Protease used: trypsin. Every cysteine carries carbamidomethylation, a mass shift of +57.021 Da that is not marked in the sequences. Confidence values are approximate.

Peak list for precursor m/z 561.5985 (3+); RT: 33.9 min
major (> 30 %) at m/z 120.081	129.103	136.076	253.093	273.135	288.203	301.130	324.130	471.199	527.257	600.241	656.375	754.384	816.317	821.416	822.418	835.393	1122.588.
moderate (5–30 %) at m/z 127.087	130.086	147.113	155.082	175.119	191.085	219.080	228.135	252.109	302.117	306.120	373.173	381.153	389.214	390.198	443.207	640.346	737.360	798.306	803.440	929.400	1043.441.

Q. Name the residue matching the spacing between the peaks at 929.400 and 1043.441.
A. Observed difference: 114.041. Matching residue: asparagine (N). Residue mass: 114.043.

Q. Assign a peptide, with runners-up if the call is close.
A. HDAFETDLNIHNEK (prob. 99%)

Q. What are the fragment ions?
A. [(120.081, "imm. F"), (129.103, "y1-H2O"), (130.086, "y1-NH3"), (147.113, "y1"), (228.135, "LN internal"), (252.109, "HN internal"), (253.093, "b2"), (306.120, "b3-H2O"), (324.130, "b3"), (373.173, "y3-NH3"), (381.153, "HNE internal"), (390.198, "y3"), (443.207, "a4"), (471.199, "b4"), (527.257, "y4"), (600.241, "b5"), (640.346, "y5"), (737.360, "y6-NH3"), (754.384, "y6"), (798.306, "b7-H2O"), (816.317, "b7"), (929.400, "b8"), (1043.441, "b9")]

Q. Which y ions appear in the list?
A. y1, y3, y4, y5 and y6.